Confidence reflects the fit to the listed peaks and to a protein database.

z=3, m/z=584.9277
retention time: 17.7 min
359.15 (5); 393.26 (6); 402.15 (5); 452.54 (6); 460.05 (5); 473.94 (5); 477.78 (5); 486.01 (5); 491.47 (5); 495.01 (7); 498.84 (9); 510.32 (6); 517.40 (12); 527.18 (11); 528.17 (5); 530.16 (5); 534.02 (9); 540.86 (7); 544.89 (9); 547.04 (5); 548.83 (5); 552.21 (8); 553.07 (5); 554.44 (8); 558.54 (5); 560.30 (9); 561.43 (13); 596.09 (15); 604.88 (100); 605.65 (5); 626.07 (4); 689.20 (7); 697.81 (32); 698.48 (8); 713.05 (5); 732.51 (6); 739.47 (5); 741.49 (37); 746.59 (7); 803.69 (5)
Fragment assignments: 561.43: y9(2+), 604.88: y10(2+) +S, 697.81: y11(2+) +W, 741.49: y12(2+) +S, 359.15: b3 +C[+39.9949]QS, 552.21: y9-H2O(2+), 527.18: b4-H2O
Best hit: C[+39.9949]QSWSSMTPHRHQK (likely, 75%); another sequence or form (long shot, 25%)
Observed mass: 1751.761 Da

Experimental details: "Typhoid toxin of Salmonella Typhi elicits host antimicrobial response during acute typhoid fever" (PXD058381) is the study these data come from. Organism(s): Homo sapiens. Plasma proteomics of human participants challenged with wild-type toxigenic or toxin-negative Salmonella Typhi, compared with uninfected baseline samples. The study asks which host proteins are released in response to typhoid toxin during bacteraemia. Plasma immunodepleted of 14 abundant proteins (MARS-14), acetone precipitated, S-Trap trypsin digestion; nanoLC (125 min gradient, C18) on Orbitrap Elite, label-free quantification with MaxQuant. The sample: material: blood plasma, immunodepleted of 14 abundant proteins. The proteins underwent trypsin digestion. Run on LTQ Orbitrap Elite, fragmented with CID. Fragments were measured at unit resolution, so match them within 0.5 m/z.